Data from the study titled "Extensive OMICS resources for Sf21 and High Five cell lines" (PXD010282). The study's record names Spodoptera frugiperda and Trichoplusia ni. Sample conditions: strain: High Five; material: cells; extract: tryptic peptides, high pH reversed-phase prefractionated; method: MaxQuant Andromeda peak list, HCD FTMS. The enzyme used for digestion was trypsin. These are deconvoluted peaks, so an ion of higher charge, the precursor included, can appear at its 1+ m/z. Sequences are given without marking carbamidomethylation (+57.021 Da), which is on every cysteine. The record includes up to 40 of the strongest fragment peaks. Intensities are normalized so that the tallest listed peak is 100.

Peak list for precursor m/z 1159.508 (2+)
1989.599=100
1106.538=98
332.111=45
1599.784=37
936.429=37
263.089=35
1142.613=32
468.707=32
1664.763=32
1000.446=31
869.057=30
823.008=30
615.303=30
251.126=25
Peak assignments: 263.089 is b2, 332.111 is b3-18, 936.429 is y8, 1106.538 is y10, 1599.784 is y15-64
Best candidate: MMSMSSPAM(+15.99)EIAVEGEEMTIK, 50% / MMSM(+15.99)SSPAMEIAVEGEEMTIK, 10%